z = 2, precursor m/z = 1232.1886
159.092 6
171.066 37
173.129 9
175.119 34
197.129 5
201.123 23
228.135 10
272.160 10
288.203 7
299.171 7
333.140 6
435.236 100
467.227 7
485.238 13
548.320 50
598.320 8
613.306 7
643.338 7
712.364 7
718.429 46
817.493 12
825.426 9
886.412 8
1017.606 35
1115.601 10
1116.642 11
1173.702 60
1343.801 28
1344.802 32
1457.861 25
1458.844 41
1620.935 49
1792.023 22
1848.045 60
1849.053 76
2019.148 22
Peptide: TVASSGIGGLYNGIGVSIVGIIPYR (prob. 99%)
Modifications: none | Calculated monoisotopic mass: 2462.3533 Da | Precursor mass error: +3.8 ppm
Assignments:
159.092 6 none
171.066 37 none
173.129 9 a2
175.119 34 y1
197.129 5 none
201.123 23 b2
228.135 10 int GIG
272.160 10 b3
288.203 7 none
299.171 7 none
333.140 6 none
435.236 100 y3
467.227 7 none
485.238 13 b6-H2O
548.320 50 y4
598.320 8 b7-H2O
613.306 7 none
643.338 7 none
712.364 7 b9-H2O
718.429 46 y6
817.493 12 y7
825.426 9 none
886.412 8 none
1017.606 35 y9
1115.601 10 none
1116.642 11 none
1173.702 60 y11
1343.801 28 y13
1344.802 32 y13 13C
1457.861 25 y14
1458.844 41 none
1620.935 49 y15
1792.023 22 none
1848.045 60 y18
1849.053 76 y18 13C
2019.148 22 none

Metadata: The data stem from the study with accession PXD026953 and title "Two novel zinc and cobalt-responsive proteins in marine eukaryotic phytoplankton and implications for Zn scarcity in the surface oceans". Enzyme: trypsin. For these measurements the instrument was Q Exactive.